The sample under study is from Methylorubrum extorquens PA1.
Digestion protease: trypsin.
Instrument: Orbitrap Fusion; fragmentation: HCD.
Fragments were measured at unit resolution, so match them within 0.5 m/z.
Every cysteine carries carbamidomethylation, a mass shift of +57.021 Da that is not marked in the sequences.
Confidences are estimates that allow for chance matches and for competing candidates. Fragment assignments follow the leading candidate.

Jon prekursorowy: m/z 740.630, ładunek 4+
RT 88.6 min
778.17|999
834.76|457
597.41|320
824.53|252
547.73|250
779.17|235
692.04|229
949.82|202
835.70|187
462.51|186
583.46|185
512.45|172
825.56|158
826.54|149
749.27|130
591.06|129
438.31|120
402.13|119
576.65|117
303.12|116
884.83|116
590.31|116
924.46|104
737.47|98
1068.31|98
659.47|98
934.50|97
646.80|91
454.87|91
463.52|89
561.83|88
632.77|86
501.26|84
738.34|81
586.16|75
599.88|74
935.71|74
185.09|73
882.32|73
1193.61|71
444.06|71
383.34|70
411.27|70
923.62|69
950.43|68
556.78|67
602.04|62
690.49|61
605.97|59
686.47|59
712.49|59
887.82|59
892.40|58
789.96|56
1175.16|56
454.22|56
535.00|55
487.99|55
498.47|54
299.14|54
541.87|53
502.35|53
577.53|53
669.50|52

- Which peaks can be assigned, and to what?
  * 303.12 = y3
* 402.13 = y4
* 462.51 = y9++
* 501.26 = y5
* 547.73 = b10++
* 556.78 = y16+++
* 583.46 = y11++ or y6-NH3
* 597.41 = b11++
* 646.80 = b12++
* 692.04 = y13++
* 737.47 = y7
* 749.27 = y14++
* 778.17 = y15++
* 824.53 = y8
* 834.76 = y16++
* 882.32 = b8
* 923.62 = y9
* 949.82 = y27+++
* 1068.31 = y21++
* 1193.61 = b11

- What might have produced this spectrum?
  1) IGPFCHIGPDVVLGDGCELVSHVVVAGR 0.99